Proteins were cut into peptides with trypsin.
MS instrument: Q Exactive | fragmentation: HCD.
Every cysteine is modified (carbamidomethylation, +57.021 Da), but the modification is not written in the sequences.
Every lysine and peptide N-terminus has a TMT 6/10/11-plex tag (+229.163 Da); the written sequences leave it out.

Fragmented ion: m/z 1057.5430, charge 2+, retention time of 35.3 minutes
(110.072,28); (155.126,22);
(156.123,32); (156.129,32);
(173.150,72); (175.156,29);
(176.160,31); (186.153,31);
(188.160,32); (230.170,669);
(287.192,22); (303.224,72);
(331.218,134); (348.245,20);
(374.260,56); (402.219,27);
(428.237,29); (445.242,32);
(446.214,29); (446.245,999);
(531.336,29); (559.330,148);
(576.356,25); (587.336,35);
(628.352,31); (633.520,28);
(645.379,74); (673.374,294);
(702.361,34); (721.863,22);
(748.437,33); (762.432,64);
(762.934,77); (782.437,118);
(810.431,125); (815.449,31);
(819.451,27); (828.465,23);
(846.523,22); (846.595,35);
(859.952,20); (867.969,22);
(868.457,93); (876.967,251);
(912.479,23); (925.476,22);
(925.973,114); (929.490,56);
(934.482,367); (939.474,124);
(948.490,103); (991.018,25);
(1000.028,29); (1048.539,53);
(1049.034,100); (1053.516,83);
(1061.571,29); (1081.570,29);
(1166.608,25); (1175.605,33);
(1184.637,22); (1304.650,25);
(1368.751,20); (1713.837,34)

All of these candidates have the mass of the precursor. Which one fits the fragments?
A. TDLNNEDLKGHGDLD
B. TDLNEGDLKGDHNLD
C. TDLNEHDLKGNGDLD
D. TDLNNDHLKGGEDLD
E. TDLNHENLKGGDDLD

E, peptide TDLNHENLKGGDDLD.

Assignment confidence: 0.99
Annotated peaks:
y7 948.490
y8 1061.571
y9 1175.605
y10 1304.650
b1 331.218
b2 446.245
b3 559.330
b4 673.374
b5 810.431
b6 939.474
b7 1053.516
b8 1166.608
b9 2+ 762.432
b11 2+ 819.451
b12 2+ 876.967
b13 2+ 934.482
b14 2+ 991.018
b2-H2O 428.237
b10-NH3 2+ 782.437
b12-H2O 2+ 867.969
b12-NH3 2+ 868.457
b13-H2O 2+ 925.476
b13-NH3 2+ 925.973
a1 303.224
a3 531.336
a4 645.379
parent-H2O 2+ 1048.539
parent-NH3 2+ 1049.034
internal KGGD 587.336
imm H 110.072
cleaved tag 230.170
b9 2+ iso1 762.934